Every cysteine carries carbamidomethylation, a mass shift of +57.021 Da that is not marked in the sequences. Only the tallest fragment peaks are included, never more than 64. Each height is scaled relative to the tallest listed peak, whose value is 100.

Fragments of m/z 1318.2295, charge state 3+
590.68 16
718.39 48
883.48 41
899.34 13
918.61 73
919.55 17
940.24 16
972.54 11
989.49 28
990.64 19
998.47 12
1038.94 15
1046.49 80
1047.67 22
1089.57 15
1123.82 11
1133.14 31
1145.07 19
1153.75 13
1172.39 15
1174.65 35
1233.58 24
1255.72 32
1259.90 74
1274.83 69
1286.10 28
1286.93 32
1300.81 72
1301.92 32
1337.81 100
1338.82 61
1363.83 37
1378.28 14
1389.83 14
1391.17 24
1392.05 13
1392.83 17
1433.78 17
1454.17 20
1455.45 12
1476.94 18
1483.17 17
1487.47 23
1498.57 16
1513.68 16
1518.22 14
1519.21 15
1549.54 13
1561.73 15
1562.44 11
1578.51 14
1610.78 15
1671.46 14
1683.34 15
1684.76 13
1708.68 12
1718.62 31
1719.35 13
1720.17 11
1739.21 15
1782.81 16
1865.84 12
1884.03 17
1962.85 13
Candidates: {"GGSSDLS(+79.97)DEDEDAEDSSANIITDLVYQGASLQAQTDR": 0.40, "GGSS(+79.97)DLSDEDEDAEDSSANIITDLVYQGASLQAQTDR": 0.25, "GGS(+79.97)SDLSDEDEDAEDSSANIITDLVYQGASLQAQTDR": 0.20}
Positional isomers that this scan does not fully resolve.
Annotated peaks (top candidate): y_6 = 718.39, y_16(2+) = 883.48, y_8 = 918.61, y_8 iso1 = 919.55, y_17(2+) = 940.24, y_9-NH3 or b_19-H2O(2+) = 972.54, y_9 = 989.49, y_9 iso1 = 990.64, y_10 = 1046.49, y_10 iso1 = 1047.67, y_21-H2O(2+) = 1123.82, b_22(2+) = 1145.07, b_23-H3PO4(2+) = 1153.75, b_11 = 1172.39, y_11 = 1174.65, y_23(2+) = 1233.58, b_25-H3PO4(2+) = 1259.90, y_12 = 1337.81, y_12 iso1 = 1338.82, y_26(2+) = 1391.17, b_28-H3PO4(2+) = 1433.78, b_27(2+) = 1454.17, b_14 = 1487.47, y_28(2+) = 1513.68, b_29(2+) = 1518.22, b_30(2+) = 1561.73, b_16-H2O = 1671.46, y_31(2+) = 1718.62

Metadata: The study's record names Homo sapiens and Mus musculus. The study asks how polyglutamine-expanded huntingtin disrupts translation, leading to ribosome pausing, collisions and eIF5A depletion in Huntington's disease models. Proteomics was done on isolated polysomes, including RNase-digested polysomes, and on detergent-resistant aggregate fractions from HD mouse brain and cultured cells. Proteolysis: trypsin. Fragment masses are of low resolution, good to about 0.5 m/z.